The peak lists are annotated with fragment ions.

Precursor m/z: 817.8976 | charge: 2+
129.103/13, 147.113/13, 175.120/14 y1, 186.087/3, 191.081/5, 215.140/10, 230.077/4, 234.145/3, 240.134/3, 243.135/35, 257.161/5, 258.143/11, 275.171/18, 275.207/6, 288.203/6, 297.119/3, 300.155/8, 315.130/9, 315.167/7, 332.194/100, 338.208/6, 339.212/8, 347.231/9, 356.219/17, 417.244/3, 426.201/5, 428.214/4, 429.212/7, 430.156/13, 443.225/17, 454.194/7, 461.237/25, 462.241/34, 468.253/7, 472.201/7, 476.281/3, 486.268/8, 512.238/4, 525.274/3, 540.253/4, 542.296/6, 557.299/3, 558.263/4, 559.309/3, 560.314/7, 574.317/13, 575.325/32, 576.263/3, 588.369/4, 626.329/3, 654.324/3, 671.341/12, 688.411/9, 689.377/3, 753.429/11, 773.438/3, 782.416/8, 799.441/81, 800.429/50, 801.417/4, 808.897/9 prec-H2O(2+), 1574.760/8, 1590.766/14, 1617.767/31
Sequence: RTETGSFEVTTHGGR
Confidence: 60%
Neutral mass: 1633.781 Da

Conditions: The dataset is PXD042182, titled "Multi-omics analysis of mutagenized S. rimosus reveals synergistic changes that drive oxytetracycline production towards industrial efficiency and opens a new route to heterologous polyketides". Sample: Streptomyces rimosus subsp. rimosus. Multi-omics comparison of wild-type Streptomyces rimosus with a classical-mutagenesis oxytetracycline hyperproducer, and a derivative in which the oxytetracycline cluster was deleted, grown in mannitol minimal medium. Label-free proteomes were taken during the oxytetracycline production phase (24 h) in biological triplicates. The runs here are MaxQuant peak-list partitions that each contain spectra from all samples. Recorded for this sample: material: cells. Protein cleavage by trypsin. Analysis was carried out on Q Exactive HF. These are deconvoluted peaks, so an ion of higher charge, the precursor included, can appear at its 1+ m/z.